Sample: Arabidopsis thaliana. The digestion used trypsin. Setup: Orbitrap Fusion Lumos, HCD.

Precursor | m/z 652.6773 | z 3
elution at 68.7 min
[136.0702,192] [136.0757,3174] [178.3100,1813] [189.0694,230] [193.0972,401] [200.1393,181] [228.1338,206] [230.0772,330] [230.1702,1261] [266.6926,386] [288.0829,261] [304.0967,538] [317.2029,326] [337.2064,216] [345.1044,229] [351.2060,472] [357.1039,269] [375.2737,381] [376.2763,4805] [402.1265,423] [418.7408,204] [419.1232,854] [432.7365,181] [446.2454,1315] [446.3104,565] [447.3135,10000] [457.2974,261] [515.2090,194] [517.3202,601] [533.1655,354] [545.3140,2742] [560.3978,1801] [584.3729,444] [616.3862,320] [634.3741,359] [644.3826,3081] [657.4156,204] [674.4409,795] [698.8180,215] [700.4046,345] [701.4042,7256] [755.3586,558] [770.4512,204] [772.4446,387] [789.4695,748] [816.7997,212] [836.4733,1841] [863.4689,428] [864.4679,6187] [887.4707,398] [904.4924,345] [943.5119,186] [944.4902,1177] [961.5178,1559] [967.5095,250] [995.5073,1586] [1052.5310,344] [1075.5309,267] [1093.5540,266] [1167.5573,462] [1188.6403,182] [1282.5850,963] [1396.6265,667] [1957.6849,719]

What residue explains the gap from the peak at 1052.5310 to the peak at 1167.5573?
They sit 115.0263 apart, and that matches aspartate (D) (residue mass 115.0269).

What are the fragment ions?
{"376.2763": "y1 +K(+229.16)", "447.3135": "y2 +A", "560.3978": "y3 +L", "674.4409": "y4 +N", "789.4695": "y5 +D", "904.4924": "y6 +D", "961.5178": "y7 +G", "317.2029": "b1 +(+229.16)-S", "446.2454": "b2 +E", "545.3140": "b3 +V", "644.3826": "b4 +V", "701.4042": "b5 +G", "864.4679": "b6 +Y", "995.5073": "b7 +M", "1052.5310": "b8 +G", "1167.5573": "b9 +D", "1282.5850": "b10 +D", "1396.6265": "b11 +N", "657.4156": "y4-NH3", "772.4446": "y5-NH3", "887.4707": "y6-NH3", "943.5119": "y7-H2O", "944.4902": "y7-NH3", "1075.5309": "y8-NH3", "517.3202": "a3", "616.3862": "a4", "836.4733": "a6", "967.5095": "a7", "189.0694": "internal MG", "200.1393": "internal NL-CO", "228.1338": "internal NL", "230.0772": "internal DN", "288.0829": "internal GDD", "304.0967": "internal MGD", "345.1044": "internal DDN", "402.1265": "internal GDDN", "419.1232": "internal MGDD", "136.0757": "imm Y", "230.1702": "intact tag"}

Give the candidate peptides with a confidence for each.
(+229.16)-SEVVGYMGDDNLAK(+229.16) (99%)

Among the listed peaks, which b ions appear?
b1, b2, b3, b4, b5, b6, b7, b8, b9, b10 and b11.

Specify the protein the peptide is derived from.
Malate dehydrogenase 1, mitochondrial (At1g53240, Q9ZP06), residues 80 to 93 (other genes whose proteins hold it: 3).

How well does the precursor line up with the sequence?
m/z calculated: 652.6765. Resulting error: +1.3 ppm.